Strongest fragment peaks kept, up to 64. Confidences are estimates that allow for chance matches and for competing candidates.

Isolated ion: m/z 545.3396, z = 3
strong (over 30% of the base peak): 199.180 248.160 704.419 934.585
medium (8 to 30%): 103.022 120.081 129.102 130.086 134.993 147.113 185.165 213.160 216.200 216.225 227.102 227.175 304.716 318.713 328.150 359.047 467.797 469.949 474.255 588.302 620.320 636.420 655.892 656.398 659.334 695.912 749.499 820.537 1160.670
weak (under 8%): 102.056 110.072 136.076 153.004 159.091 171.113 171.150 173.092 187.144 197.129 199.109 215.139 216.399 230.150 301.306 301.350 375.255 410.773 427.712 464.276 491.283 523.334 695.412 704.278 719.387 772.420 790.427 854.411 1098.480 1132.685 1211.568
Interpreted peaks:
147.113  y1
248.160  y2
474.255  y4
588.302  y5
659.334  y6
772.420  y7
655.892  y12++
704.419  y13++
469.949  y13+++
227.175  b2
636.420  b6
318.713  b6++
749.499  b7
375.255  b7++
129.102  y1-H2O
130.086  y1-NH3
230.150  y2-H2O
491.283  y9-NH3++
695.412  y13-H2O++
695.912  y13-NH3++
199.180  a2
199.109  int PE-CO
227.102  int PE
328.150  int PET
523.334  int PGVRI
102.056  imm E
656.398  y12++ iso1
ID: ILPGVRIIIANPETK, 99%
Modified residues: none; Formula: C75H132N20O20; Calculated mass: 1632.9927 Da; Precursor mass error: +2.6 ppm; Bonds covered: 10 of 14; Protein match: Disco interacting protein 2 homolog C (Dip2c, E9PWR4); Position in protein: 1350-1364; Organism: Mus musculus; Order not fixed by the main ion series: G4-R6, P12-E13

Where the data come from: Source species: Mus musculus. The sample: strain: C57BL/10J; extract: SDS lysate, MED FASP LysC and trypsin digest. enzyme=trypsin. Measured on Q Exactive HF (HCD).